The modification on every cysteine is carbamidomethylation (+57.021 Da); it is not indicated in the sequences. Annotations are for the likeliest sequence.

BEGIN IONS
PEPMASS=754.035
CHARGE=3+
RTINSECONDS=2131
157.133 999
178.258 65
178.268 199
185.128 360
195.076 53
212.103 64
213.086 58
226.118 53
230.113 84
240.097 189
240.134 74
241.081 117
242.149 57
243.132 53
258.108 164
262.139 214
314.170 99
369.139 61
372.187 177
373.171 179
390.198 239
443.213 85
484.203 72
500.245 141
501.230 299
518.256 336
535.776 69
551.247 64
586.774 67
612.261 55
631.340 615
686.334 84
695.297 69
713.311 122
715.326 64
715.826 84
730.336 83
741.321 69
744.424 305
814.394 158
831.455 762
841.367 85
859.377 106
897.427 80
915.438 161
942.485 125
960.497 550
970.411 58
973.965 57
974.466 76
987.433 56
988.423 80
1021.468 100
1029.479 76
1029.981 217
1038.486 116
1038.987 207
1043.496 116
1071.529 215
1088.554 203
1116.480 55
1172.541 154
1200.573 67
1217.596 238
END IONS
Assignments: a_2 = 157.133, b_2 = 185.128, internal QT-H2O = 212.103, internal QT = 230.113, internal QE-H2O = 240.097, internal LQ = 242.149, internal LE = 243.132, internal QE = 258.108, y_2 = 262.139, b_3 = 314.170, y_3-H2O = 372.187, y_3-NH3 = 373.171, y_3 = 390.198, b_4 = 443.213, y_4-H2O = 500.245, y_4-NH3 = 501.230, y_4 = 518.256, y_9-H2O²⁺ = 535.776, b_10²⁺ = 586.774, y_5 = 631.340, b_6 = 686.334, b_12²⁺ = 715.326, b_12²⁺+i = 715.826, y_6 = 744.424, b_7 = 814.394, y_7 = 831.455, b_8-H2O = 897.427, b_8 = 915.438, y_8-H2O = 942.485, y_8 = 960.497, y_16²⁺ = 973.965, y_16²⁺+i = 974.466, y_17-H2O²⁺ = 1029.479, y_17-NH3²⁺ = 1029.981, y_17²⁺ = 1038.486, y_17²⁺+i = 1038.987, b_9 = 1043.496, y_9-NH3 = 1071.529, y_9 = 1088.554, b_10 = 1172.541, y_10-NH3 = 1200.573, y_10 = 1217.596
Match: ALEEKDQTQEQESLLQQDK
Estimated probability: 99%
Modifications: none; Intensity explained: 83%; Bond coverage: 15 of 18; Neutral mass: 2259.083 Da

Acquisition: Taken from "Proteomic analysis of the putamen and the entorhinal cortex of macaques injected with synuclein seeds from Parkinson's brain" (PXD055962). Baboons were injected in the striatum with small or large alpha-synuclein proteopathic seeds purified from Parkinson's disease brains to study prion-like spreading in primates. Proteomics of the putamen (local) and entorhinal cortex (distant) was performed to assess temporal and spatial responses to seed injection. Conditions of this sample: organism: Papio (baboon). For digestion, trypsin was used. Spectra were recorded on Orbitrap Fusion Lumos using HCD fragmentation.